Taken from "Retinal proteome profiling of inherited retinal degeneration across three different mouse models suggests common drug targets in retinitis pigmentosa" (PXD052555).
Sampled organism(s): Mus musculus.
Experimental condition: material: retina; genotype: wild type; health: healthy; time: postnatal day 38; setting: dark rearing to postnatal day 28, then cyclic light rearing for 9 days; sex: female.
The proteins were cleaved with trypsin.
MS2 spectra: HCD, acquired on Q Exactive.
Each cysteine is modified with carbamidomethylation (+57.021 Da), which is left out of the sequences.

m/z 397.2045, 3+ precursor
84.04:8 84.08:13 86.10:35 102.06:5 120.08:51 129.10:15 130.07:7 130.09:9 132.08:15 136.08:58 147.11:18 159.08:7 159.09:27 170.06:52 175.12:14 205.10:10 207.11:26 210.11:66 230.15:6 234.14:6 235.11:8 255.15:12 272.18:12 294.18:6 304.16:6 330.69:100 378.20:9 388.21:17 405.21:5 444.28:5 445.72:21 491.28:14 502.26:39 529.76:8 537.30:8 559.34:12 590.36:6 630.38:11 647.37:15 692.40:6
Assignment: WIDDVRTER [confident]
Mods: none | Chemical formula: C51H80N16O17 | Theoretical neutral mass: 1188.5887 Da | Explained intensity: 38% | Observed mass: 1188.592 Da | Residues the ladder does not order: V5-R6
Fragment annotation: 330.69 is y5^2+; 502.26 is y8^2+; 86.10 is L/I immonium; 159.09 is W immonium; 445.72 is y7^2+; 388.21 is y6^2+; 175.12 is y1; 272.18 is a2; 84.04 is E-18 immonium; 304.16 is y2; 102.06 is E immonium; 405.21 is y3